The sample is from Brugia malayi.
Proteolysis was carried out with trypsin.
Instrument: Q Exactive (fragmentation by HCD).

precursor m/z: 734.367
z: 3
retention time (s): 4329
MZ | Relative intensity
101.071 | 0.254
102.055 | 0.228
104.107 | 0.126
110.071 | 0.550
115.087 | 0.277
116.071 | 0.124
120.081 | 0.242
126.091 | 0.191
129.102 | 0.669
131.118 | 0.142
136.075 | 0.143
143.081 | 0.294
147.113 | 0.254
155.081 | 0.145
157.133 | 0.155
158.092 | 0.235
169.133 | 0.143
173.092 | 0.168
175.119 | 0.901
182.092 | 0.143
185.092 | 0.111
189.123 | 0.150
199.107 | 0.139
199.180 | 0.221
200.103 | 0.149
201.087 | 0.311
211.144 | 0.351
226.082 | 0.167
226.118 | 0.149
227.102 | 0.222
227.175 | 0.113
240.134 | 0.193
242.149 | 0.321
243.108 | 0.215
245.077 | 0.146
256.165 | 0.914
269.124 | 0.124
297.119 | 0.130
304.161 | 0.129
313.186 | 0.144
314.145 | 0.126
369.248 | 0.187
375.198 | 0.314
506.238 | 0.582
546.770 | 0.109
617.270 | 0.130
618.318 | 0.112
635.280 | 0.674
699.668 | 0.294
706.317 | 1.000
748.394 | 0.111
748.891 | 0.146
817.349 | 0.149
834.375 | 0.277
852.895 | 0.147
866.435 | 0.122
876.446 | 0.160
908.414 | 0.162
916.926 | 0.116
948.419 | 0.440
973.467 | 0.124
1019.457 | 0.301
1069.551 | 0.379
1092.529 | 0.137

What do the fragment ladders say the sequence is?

Precursor neutral mass is 2200.079 Da (m/z 734.367, charge state 3+).

y ladder from the C-terminus, baseline water + proton = 19.018:
y1 175.119: +156.101 = R
y2 304.161: +129.042 = E
y3 375.198: +71.037 = A
y4 506.238: +131.040 = M
y5 635.280: +129.042 = E
y6 706.317: +71.037 = A
y7 834.375: +128.058 = Q
y8 948.419: +114.044 = N
y9 1019.457: +71.038 = A
Between the last y ion and the whole peptide (MH+): 1181.63 = a gap of unknown composition

b ladder as read from the N-terminus, with a proton (1.007) as the base:
b2 143.081: +142.074 = a mass that would fit A + A
b3 256.165: +113.084 = L/I
b4 369.248: +113.083 = L/I
b(n) 1069.551: +700.303 = a gap of unknown composition

Across the two ladders, b 1069.551 to the complement of y 1019.457: 113.09 = L/I

Putting the steps together: [gap 142.074]LL[gap 700.303]LANQAEMAER. This is not a full sequence. I and L are not distinguished.

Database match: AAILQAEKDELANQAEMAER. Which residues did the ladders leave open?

142.074 = AA (calculated 142.074)
700.303 = QAEKDE (calculated 700.303)
Total: 2200.079 Da calculated, 2200.079 Da from the precursor.

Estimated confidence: 0.99
Peak identities: imm. Q 101.07; imm. E 102.06; a2 115.09; b2 143.08; y1-NH3 158.09; internal AE-CO 173.09; y1 175.12; internal IL-CO 199.18; internal QA 200.10; internal AE 201.09; internal IL 227.18; internal LQ 242.15; internal NQ 243.11; internal DE 245.08; b3 256.17; y2 304.16; internal LQA 313.19; internal ANQ 314.15; b4 369.25; y3 375.20; y4 506.24; y5-H2O 617.27; y5 635.28; y6 706.32; b14^2 748.39; b14^2 iso1 748.89; y7-NH3 817.35; y7 834.38; y15^2 852.90; y16-NH3^2 908.41; y16^2 916.93; y8 948.42; y17^2 973.47; y9 1019.46; b10 1069.55